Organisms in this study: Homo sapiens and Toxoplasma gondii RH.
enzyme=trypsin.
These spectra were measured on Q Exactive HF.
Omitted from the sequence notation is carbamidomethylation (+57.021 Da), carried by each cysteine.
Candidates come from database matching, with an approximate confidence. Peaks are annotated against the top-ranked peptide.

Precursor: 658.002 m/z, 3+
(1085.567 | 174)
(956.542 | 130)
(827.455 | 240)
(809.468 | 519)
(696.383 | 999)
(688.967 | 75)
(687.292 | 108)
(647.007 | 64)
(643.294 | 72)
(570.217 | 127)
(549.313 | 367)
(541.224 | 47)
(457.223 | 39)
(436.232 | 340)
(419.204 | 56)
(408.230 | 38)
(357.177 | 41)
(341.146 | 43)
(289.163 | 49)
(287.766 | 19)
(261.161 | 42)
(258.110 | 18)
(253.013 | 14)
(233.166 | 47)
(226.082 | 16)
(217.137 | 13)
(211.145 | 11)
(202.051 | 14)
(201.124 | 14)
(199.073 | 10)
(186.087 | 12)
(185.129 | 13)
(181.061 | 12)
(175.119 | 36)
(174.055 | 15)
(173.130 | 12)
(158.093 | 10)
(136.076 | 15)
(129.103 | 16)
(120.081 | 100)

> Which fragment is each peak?
y1 +R at 175.119; y3 +GG at 289.163; y4 +F at 436.232; y5 +I at 549.313; y6 +F at 696.383; y7 +L at 809.468; y8 +F at 956.542; y9 +E at 1085.567; b6 at 687.292; y1-NH3 at 158.093; y4-NH3 at 419.204; b2-H2O at 226.082; b5-H2O at 570.217; internal LS-CO at 173.130; internal LS at 201.124; internal FL-CO at 233.166; internal QE at 258.110; internal FL at 261.161; internal QEV at 357.177; internal FLF at 408.230; immonium F at 120.081

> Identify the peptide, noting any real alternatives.
ENSQEVLSEFLFIFGGR
Reliability: 99%

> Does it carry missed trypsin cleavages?
Count: 0.

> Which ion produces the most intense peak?
mz=696.383; ion=y6; description=the last 6 residues (FIFGGR), charge 1+